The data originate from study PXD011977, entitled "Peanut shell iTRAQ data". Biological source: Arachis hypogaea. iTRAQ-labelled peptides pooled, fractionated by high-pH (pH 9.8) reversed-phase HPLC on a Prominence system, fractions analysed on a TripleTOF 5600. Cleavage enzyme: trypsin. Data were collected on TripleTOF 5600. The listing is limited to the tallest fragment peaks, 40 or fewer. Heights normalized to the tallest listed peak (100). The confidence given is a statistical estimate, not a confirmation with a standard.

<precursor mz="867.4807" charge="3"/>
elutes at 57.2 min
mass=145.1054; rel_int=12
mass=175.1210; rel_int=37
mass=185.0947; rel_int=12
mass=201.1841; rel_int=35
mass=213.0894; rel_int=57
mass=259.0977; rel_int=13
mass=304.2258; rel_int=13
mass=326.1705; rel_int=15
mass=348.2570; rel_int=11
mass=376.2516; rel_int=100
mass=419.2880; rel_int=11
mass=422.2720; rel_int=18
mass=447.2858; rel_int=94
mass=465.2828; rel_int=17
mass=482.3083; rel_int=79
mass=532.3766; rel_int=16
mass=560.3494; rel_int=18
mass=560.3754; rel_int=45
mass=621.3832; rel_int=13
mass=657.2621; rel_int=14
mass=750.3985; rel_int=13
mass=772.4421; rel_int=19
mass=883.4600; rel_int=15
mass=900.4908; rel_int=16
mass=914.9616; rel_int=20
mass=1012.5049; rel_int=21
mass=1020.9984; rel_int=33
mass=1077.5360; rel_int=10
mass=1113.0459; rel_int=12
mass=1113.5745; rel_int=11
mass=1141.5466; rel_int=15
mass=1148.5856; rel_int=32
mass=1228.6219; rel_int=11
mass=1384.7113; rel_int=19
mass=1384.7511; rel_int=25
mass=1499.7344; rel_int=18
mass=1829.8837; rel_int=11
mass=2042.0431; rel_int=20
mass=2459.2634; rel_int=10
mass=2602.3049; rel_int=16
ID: (+304.21)-AALPDLTDDLLEEMMRPPLR, 90%
Calculated mass: 2599.3656 Da | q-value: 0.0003 | Organism: Arachis hypogaea | Neutral mass: 2599.420 Da | Residues whose order the peaks leave open: P4-D5, L6-D8, L10-E13, M14-R16, P17-L19
Fragment ions: 175.1210 y1; 482.3083 y4; 900.4908 y7; 1384.7511 y11; 750.3985 y12^2; 914.9616 y15^2; 1020.9984 y17^2; 1077.5360 y18^2; 376.2516 b1; 447.2858 b2; 560.3754 b3; 772.4421 b5; 465.2828 y4-17; 621.3832 y5-17; 883.4600 y7-17; 1012.5049 y8-17; 1141.5466 y9-17; 1148.5856 b18-17^2; 348.2570 a1; 419.2880 a2; 532.3766 a3; 326.1705 LPD internal